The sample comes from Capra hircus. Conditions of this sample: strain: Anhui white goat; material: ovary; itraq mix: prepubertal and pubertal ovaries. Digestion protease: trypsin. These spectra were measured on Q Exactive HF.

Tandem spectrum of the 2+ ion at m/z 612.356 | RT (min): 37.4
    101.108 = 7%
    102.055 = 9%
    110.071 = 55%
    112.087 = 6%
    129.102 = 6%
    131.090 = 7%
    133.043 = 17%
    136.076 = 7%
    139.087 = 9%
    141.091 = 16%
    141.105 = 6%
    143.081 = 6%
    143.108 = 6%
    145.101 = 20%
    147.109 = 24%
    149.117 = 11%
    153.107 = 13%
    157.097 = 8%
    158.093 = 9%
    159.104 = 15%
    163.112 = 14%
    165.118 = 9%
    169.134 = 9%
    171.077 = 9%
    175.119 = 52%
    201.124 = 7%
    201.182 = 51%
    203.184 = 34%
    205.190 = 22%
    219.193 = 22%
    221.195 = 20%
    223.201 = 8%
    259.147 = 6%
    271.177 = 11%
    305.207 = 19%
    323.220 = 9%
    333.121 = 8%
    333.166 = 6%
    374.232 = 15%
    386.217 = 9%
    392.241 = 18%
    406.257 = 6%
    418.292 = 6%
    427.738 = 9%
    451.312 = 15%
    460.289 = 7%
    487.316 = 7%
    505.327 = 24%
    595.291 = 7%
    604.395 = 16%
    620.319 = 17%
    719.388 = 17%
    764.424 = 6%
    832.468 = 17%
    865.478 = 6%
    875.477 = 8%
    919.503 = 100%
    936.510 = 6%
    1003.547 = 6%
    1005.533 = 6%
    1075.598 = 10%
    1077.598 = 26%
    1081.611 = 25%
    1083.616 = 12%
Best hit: [iTRAQ8plex]-SLVC[Carbamidomethyl]TALR - almost certain, 99%
Elemental formula: C45[13C]7H94N15[15N]O15S; Matched intensity: 25%; Measured neutral mass: 1222.697 Da; Order not shown by the fragments: none
Peak annotations: 175.119 -> y1 | 460.289 -> y4 | 620.319 -> y5 | 719.388 -> y6 | 832.468 -> y7 | 392.241 -> b1 | 505.327 -> b2 | 604.395 -> b3 | 764.424 -> b4 | 865.478 -> b5 | 936.510 -> b6 | 158.093 -> y1-NH3 | 271.177 -> y2-NH3 | 487.316 -> b2-H2O | 333.121 -> internal C[Carbamidomethyl]TA | 112.087 -> imm(R-NH3) | 133.043 -> imm(C(cam))